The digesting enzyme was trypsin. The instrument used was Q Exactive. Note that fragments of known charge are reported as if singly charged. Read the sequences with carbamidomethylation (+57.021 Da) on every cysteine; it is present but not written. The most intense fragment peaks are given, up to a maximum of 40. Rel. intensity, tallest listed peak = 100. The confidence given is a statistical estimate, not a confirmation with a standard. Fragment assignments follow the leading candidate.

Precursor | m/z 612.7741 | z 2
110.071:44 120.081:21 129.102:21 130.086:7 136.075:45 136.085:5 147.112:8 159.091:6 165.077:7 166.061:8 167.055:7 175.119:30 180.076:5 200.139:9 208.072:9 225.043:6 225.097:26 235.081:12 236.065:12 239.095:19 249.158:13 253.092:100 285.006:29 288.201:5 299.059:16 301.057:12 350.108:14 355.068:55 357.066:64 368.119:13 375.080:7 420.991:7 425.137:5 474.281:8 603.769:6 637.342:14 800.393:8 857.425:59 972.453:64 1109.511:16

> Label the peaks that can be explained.
175.12 y1; 288.20 y2; 474.28 y3; 637.34 y4; 857.43 y6; 972.45 y7; 1109.51 y8; 253.09 b2; 368.12 b3; 425.14 b4; 235.08 b2-H2O; 350.11 b3-H2O; 225.10 a2; 603.77 precursor-H2O 2+; 110.07 imm H; 136.08 imm Y; 159.09 imm W

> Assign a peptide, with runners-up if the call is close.
- DHDGYYWIR (prob. 0.99)

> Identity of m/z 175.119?
At m/z 175.119: y1, corresponding to the last residue (R), charge 1+.

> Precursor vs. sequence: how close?
Since the calculated m/z is 612.7753, the error works out to -1.9 ppm.

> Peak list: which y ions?
y1, y2, y3, y4, y6, y7 and y8.

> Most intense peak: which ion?
The ion b2 accounts for m/z 253.092: the first 2 residues (DH), charge 1+.